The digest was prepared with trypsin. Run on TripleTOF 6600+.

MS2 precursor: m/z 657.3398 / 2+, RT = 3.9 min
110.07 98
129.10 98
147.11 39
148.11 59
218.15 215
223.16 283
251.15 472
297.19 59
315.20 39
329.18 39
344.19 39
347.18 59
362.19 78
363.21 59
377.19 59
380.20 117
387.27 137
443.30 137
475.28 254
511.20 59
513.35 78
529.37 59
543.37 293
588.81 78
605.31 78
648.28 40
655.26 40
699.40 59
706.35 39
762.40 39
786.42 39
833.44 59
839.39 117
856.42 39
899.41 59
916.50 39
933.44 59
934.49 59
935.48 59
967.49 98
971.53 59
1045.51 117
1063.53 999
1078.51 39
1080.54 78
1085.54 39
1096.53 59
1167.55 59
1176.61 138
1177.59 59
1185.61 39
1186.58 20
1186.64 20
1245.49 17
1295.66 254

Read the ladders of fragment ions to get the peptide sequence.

For precursor m/z 657.3398 and charge 2+: neutral mass 1312.665 Da.

The y series is read from the C-terminus and starts from water plus a proton (19.018):
y1 147.11: +128.09 = K
y2 218.15: +71.04 = A
y4 475.28: +257.13 = a gap that could be A + W, or E + K, or R + T
y? 762.40: +287.12 = a gap that could be T + W
y? 833.44: +71.04 = A
y? 934.49: +101.05 = T
y? 1063.53: +129.04 = E
y? 1176.61: +113.08 = L/I
The whole peptide (MH+) lies 137.06 above the last y ion, matching H

b series, read from the N-terminus, starting from a proton (1.007):
b2 251.15: +250.14 = a gap that could be H + L/I
b3 380.20: +129.05 = E
b? 839.39: +459.19 = unidentified residues
b? 967.49: +128.10 = K
b? 1096.53: +129.04 = E
b? 1167.55: +71.02 = A
Remainder from the last b ion to MH+ minus water: 128.11 = K

From these steps alone: HLETA[287.12]KEAK. Mass does not tell L from I, so L stands for either.

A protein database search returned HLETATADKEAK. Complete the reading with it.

TAD accounts for the 287.12 gap (calc. 287.112).
Whole peptide: calculated 1312.662 Da, measured 1312.665.

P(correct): 0.99
Peak labels:
147.11,y1
218.15,y2
475.28,y4
762.40,y7
833.44,y8
934.49,y9
1063.53,y10
1176.61,y11
588.81,y11²⁺
251.15,b2
380.20,b3
839.39,b8
967.49,b9
1096.53,b10
1167.55,b11
329.18,y3-H2O
1045.51,y10-H2O
362.19,b3-H2O
706.35,b7-H2O
1078.51,b10-H2O
223.16,a2
110.07,imm H